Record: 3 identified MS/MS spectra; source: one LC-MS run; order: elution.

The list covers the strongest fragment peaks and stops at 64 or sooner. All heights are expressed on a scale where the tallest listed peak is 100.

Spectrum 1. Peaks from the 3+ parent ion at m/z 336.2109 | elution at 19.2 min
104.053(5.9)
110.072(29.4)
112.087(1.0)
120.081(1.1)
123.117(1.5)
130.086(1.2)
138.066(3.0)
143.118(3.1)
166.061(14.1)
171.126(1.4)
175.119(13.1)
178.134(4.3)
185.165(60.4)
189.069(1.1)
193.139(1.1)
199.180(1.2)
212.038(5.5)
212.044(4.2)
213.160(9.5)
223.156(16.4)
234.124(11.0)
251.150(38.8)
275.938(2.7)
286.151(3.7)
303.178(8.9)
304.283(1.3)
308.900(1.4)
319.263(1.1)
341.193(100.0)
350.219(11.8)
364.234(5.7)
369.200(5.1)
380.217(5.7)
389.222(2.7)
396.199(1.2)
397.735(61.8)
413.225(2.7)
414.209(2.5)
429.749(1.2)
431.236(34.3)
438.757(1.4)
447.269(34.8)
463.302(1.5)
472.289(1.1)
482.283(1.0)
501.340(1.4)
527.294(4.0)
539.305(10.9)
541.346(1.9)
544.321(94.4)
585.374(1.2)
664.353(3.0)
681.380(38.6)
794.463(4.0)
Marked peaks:
y1+ 175.119
y2+ 303.178
y3+ 431.236
y4+ 544.321
y5+ 681.380
y5++ 341.193
y6+ 794.463
y6++ 397.735
y7++ 447.269
b2+ 213.160
b4+ 463.302
y2-NH3+ 286.151
y3-H2O+ 413.225
y3-NH3+ 414.209
y4-NH3+ 527.294
y5-NH3+ 664.353
y6-NH3++ 389.222
y7-NH3++ 438.757
a2+ 185.165
internal LH-CO 223.156
internal LH 251.150
internal VLH 350.219
internal LHL 364.234
Imm-H 110.072
Imm-R-NH3 112.087
Assignment: LVLHLQQR
Confidence in the match: very strong, 99%

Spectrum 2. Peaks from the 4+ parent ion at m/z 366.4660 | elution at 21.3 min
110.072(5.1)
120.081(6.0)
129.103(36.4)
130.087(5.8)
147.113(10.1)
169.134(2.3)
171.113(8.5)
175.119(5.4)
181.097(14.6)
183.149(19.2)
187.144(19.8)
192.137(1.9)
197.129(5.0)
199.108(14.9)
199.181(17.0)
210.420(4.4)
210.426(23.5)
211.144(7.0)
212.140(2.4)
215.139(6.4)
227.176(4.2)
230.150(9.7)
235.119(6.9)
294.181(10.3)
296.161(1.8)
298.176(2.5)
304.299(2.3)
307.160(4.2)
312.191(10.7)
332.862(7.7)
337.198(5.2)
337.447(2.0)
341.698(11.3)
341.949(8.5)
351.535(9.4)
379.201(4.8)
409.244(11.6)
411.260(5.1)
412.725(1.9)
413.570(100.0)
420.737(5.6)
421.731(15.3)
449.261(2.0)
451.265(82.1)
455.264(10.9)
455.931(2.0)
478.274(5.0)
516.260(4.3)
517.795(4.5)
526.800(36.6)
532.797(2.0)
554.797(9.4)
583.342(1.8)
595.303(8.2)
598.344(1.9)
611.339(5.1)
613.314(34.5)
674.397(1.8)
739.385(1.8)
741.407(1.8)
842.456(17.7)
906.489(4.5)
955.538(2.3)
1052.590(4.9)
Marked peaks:
y1+ 147.113
y3+ 379.201
y4+ 516.260
y5+ 613.314
y5++ 307.160
y6+ 741.407
y7+ 842.456
y7++ 421.731
y8+ 955.538
y8++ 478.274
y9+ 1052.590
y9++ 526.800
y9+++ 351.535
y10++ 583.342
y12+++ 455.264
y12++++ 341.698
b2+ 197.129
b3+ 298.176
b4+ 411.260
y1-H2O+ 129.103
y1-NH3+ 130.087
y3-H2O++ 181.097
y5-H2O+ 595.303
y7-H2O++ 412.725
y9-H2O++ 517.795
a2+ 169.134
internal PTI-H2O 294.181
internal PTI 312.191
internal PTIP 409.244
internal PITKPH 674.397
Imm-H 110.072
y12++++ isotope 341.949
Assignment: VPTIPITKPHTMK
Confidence in the match: very strong, 99%

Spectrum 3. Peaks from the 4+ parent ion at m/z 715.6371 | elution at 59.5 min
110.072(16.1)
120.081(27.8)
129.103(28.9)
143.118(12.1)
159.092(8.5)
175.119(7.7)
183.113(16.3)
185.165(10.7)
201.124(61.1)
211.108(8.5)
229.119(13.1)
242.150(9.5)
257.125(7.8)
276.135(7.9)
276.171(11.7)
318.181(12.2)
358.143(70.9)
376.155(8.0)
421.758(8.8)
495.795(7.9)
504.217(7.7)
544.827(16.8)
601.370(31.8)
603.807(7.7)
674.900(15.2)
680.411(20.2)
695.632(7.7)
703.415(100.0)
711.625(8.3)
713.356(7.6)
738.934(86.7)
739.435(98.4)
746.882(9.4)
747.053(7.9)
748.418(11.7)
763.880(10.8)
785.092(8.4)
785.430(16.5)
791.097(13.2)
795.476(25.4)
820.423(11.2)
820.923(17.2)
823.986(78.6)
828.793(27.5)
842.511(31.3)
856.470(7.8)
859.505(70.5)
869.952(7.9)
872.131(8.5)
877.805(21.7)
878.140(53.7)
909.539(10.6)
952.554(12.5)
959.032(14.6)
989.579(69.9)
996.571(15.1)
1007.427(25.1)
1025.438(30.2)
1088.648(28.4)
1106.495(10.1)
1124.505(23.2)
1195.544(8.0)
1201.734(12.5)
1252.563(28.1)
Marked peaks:
y1+ 175.119
y7+ 842.511
y7++ 421.758
y8+ 989.579
y9+ 1088.648
y9++ 544.827
y10+ 1201.734
y10++ 601.370
y11++ 674.900
y12++ 703.415
y13++ 738.934
y14++ 795.476
y15++ 823.986
y16++ 859.505
y18++ 952.554
y22+++ 791.097
y23+++ 828.793
y24+++ 877.805
b2+ 229.119
b3+ 376.155
b2-H2O+ 211.108
b3-H2O+ 358.143
b9-H2O+ 1025.438
b10-H2O+ 1124.505
b11-H2O+ 1195.544
b12-H2O+ 1252.563
a2+ 201.124
internal AGL 242.150
internal AGF 276.135
internal FK 276.171
internal GFL 318.181
internal M[Oxidation]LEN 504.217
Imm-H 110.072
Imm-F 120.081
y13++ isotope 739.435
y24+++ isotope 878.140
Assignment: EVM[Oxidation]LENHSSVAGLAGFLVFKPELISR
Confidence in the match: very strong, 99%

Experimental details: The sample material stems from Homo sapiens. Recorded for this sample: strain: U2OS; material: cells; method: Q Exactive HF; fraction: F6. Protease for the digest: trypsin. Acquired with HCD fragmentation.